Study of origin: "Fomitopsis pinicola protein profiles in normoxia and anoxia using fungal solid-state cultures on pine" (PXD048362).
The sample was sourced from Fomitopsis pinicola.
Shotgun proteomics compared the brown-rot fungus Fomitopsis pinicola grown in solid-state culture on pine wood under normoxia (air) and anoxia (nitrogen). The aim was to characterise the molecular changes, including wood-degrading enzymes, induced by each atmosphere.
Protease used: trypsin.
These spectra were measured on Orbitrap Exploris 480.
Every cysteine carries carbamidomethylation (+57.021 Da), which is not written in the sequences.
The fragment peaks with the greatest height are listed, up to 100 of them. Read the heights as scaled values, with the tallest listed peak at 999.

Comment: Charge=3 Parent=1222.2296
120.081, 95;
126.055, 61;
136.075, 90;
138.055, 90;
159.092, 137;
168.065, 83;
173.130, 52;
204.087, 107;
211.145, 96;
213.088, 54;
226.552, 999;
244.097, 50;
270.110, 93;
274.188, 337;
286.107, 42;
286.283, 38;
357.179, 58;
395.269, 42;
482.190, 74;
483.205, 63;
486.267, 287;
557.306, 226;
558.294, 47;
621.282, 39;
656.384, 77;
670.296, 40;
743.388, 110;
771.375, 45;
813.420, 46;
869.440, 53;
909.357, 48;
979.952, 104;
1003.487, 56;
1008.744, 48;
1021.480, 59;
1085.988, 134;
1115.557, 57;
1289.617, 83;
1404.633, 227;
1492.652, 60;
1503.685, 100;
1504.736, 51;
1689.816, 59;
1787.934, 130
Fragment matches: imm F = 120.081, imm W = 159.092, LP internal = 211.145, PD internal = 213.088, DPG internal = 270.110, y2 = 274.188, b3-H2O = 286.107, GDAL internal = 357.179, PDPGD internal = 482.190, y4 = 486.267, y5 = 557.306, y6 = 743.388, y18²⁺ = 979.952, b9-H2O = 1021.480, y20²⁺ = 1085.988, y10 = 1115.557, y12 = 1289.617, y13 = 1404.633, y14 = 1503.685, y28-H2O²⁺ = 1504.736, y15 = 1689.816
Leading candidate: STDFSTWTIVGDALPDPGDWVDSSDSGLWAPDVR
Chance of being right: 90%
Chemical formula: C163H234N40O57 | Theoretical neutral mass: 3663.6642 Da | Mass error: +0.8 ppm | Cleavages seen: 11 of 33 | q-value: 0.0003 | Residues whose order the peaks leave open: S1-L14, P15-D16, P17-D19, D25-L28, P31-D32, V33-R34